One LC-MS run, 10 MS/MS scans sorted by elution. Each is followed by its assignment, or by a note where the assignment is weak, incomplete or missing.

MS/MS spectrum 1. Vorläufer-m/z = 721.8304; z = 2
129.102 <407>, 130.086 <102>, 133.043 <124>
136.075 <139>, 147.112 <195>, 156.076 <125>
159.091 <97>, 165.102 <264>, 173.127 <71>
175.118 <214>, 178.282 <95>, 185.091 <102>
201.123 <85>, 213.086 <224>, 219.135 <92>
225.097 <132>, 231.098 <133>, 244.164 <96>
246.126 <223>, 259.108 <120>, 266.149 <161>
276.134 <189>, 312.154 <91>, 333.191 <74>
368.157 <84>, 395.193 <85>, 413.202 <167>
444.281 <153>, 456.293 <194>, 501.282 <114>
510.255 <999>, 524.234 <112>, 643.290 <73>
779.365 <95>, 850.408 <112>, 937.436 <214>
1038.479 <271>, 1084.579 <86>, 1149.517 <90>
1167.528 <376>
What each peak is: 175.12 -> y1 +R | 779.37 -> y6 | 850.41 -> y7 +A | 937.44 -> y8 +S | 1038.48 -> y9 +T | 1167.53 -> y10 +E | 276.13 -> b2 +FQ | 1149.52 -> y10-H2O | 259.11 -> b2-NH3
Best hit: FQETSAEFEQAR
Certainty: almost certain, 98%

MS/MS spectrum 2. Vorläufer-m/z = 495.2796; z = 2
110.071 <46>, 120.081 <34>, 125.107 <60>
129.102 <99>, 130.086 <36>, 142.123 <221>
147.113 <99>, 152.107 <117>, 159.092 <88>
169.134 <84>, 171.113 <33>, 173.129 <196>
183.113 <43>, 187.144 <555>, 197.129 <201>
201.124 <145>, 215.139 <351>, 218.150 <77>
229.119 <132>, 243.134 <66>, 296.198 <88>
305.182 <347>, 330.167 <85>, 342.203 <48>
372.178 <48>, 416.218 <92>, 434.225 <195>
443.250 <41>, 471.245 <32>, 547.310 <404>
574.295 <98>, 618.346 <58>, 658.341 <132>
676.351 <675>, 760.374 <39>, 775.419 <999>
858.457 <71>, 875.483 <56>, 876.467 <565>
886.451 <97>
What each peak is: 147.11 -> y1 +K | 218.15 -> y2 +A | 305.18 -> y3 +S | 547.31 -> y5 +EL | 775.42 -> y7 +LD | 876.47 -> y8 +T | 215.14 -> b2 +LT | 443.25 -> b4 +LD | 129.10 -> y1-H2O | 130.09 -> y1-NH3 | 201.12 -> y2-NH3 | 858.46 -> y8-H2O | 197.13 -> b2-H2O | 187.14 -> a2 | 229.12 -> LD internal | 243.13 -> EL internal | 330.17 -> TLD internal | 471.25 -> LDEL internal
Best hit: LTLDELSAK
Certainty: more likely than not, 80%
Close rivals: LTLDLESAK - less likely, 15%
Two adjacent residues could be the other way round.

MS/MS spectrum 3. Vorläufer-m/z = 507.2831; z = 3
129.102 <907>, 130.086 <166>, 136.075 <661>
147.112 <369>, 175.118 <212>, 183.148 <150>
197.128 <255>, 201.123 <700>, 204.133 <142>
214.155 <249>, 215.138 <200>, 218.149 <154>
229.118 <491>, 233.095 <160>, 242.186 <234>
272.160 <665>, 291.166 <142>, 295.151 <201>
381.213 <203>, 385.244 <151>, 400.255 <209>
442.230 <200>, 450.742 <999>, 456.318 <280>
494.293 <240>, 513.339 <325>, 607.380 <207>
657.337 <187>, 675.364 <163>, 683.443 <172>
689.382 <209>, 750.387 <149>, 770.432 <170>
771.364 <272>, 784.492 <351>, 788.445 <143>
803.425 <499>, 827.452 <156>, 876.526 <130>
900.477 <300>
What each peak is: 147.11 -> y1 +K | 218.15 -> y2 +A | 381.21 -> y3 +Y | 494.29 -> y4 +L | 607.38 -> y5 +L | 770.43 -> y6 +Y | 827.45 -> y7 +G | 750.39 -> b8 | 130.09 -> y1-NH3 | 201.12 -> y2-NH3 | 675.36 -> b7-H2O | 129.10 -> a2 | 136.08 -> imm(Y)
Best hit: GVVHTQAGYLLYAK
Certainty: highly likely, 95%

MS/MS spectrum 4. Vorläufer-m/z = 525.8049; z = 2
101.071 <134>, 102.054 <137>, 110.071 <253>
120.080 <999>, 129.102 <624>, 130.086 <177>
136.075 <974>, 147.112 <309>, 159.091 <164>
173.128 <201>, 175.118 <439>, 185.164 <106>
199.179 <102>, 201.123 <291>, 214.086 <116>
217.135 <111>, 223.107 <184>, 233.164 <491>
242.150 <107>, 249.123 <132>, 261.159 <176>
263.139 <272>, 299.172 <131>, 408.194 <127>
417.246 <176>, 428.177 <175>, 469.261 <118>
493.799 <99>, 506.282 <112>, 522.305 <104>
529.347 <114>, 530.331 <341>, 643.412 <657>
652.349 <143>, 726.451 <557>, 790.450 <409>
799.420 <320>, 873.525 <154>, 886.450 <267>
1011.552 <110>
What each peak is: 175.12 -> y1 +R | 417.25 -> y3 +LE | 530.33 -> y4 +L | 643.41 -> y5 +L | 790.45 -> y6 +M(+15.99) | 469.26 -> y7(2+) +F | 261.16 -> b2 +LF | 408.19 -> b3 +M(+15.99) | 726.45 -> y6-CH4SO | 233.16 -> a2 | 102.05 -> imm(E) | 120.08 -> imm(F)
Best hit: LFM(+15.99)LLLER
Certainty: highly likely, 95%

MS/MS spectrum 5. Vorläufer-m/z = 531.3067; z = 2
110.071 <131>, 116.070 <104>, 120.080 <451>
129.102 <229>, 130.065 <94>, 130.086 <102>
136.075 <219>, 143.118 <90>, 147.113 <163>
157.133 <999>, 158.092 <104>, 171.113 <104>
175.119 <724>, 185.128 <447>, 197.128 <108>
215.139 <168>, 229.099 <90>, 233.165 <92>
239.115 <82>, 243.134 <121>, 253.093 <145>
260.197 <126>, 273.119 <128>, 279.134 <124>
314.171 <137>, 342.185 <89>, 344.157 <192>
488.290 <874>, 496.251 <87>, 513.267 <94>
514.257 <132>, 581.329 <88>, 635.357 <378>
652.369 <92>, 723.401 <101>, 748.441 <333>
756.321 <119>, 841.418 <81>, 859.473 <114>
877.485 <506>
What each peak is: 147.11 -> y1 +K | 260.20 -> y2 +L | 488.29 -> y4 +PM | 635.36 -> y5 +F | 748.44 -> y6 +L | 877.49 -> y7 +E | 185.13 -> b2 +AL | 314.17 -> b3 +E | 129.10 -> y1-H2O | 130.09 -> y1-NH3 | 859.47 -> y7-H2O | 157.13 -> a2 | 215.14 -> LE-CO internal | 229.10 -> PM internal | 243.13 -> LE internal | 342.19 -> PML internal | 120.08 -> imm(F)
Best hit: ALELFPMLK
Certainty: highly likely, 95%

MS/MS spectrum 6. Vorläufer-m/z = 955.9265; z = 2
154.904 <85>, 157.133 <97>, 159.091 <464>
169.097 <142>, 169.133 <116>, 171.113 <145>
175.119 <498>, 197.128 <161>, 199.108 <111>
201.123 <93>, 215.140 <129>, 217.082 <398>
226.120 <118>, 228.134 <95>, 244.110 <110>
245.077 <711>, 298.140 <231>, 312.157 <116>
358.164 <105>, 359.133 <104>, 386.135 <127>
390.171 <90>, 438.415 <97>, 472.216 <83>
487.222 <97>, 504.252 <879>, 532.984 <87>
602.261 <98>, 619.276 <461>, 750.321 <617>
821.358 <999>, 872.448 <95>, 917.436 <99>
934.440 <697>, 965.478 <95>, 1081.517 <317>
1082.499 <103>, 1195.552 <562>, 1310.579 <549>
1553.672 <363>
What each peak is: 175.12 -> y1 +R | 750.32 -> y6 | 821.36 -> y7 +A | 934.44 -> y8 +L | 1081.52 -> y9 +F | 1195.55 -> y10 +N | 1310.58 -> y11 +D | 1553.67 -> y13 +GW | 245.08 -> b2 +DE | 358.16 -> b3 +I | 217.08 -> a2 | 171.11 -> IG internal | 244.11 -> GW internal | 359.13 -> GWD internal | 472.22 -> IGWD internal | 159.09 -> imm(W)
Best hit: DEIGWDNFLAM(+15.99)DANQR
Certainty: highly likely, 90%

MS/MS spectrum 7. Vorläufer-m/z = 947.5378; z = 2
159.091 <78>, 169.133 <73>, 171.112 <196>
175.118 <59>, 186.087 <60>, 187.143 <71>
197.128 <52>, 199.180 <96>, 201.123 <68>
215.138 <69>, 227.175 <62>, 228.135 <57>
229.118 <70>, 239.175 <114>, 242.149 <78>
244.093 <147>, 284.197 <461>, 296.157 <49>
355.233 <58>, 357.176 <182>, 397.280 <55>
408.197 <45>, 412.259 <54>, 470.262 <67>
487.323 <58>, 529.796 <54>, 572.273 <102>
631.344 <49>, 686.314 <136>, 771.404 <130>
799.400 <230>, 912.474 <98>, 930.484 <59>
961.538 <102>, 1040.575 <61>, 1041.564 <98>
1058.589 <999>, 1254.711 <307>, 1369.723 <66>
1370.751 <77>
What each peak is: 961.54 -> y8 | 1058.59 -> y9 +P | 529.80 -> y9(2+) | 1254.71 -> y11 +PV | 1369.72 -> y12 +D | 171.11 -> b2 +GL | 284.20 -> b3 +L | 397.28 -> b4 +L | 1040.58 -> y9-H2O | 1041.56 -> y9-NH3 | 169.13 -> PV-CO internal | 187.14 -> TL-CO internal | 197.13 -> PV internal | 199.18 -> LL-CO internal | 215.14 -> TL internal | 227.18 -> LL internal | 228.14 -> NI internal | 242.15 -> LQ internal | 244.09 -> QD internal | 296.16 -> PPT internal | 355.23 -> LLQ internal | 357.18 -> LQD internal | 470.26 -> LLQD internal
Best hit: GLLLQDPVPPTLENIFK
Certainty: highly likely, 90%

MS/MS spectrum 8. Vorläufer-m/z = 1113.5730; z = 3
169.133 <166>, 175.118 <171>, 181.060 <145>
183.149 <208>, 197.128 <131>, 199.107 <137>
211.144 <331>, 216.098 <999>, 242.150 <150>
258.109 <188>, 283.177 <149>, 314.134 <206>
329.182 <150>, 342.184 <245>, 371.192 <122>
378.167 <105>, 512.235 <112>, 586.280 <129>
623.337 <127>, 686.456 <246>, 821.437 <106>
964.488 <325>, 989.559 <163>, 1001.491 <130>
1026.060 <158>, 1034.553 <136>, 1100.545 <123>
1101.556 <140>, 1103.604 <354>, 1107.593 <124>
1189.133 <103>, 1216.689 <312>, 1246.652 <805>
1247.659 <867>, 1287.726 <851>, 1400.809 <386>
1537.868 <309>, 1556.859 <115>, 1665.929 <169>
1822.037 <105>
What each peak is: none
Best hit: none found

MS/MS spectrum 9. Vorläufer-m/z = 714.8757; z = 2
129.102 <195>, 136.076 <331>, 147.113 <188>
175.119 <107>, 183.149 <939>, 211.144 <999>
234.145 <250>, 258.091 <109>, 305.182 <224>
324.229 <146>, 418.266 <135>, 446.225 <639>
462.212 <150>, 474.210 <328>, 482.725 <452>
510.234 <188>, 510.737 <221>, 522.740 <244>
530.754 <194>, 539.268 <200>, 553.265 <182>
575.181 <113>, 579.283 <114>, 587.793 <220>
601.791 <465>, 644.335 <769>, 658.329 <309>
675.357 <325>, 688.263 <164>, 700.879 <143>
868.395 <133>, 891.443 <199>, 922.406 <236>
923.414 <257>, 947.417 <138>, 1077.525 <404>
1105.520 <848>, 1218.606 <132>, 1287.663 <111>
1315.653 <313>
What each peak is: none
Best hit: unknown

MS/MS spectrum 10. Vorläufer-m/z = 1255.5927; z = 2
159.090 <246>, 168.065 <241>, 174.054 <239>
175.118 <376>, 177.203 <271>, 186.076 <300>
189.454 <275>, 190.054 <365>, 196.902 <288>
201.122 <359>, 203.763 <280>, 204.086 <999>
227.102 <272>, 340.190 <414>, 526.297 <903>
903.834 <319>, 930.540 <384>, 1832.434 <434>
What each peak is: none
Best hit: none found

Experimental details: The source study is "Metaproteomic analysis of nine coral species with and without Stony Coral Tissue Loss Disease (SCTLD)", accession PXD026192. Sample details: organism: Dichocoenia stokesii; material: coral nubbin (tissue with skeleton). Protein cleavage by trypsin. Spectra from Orbitrap Fusion Lumos.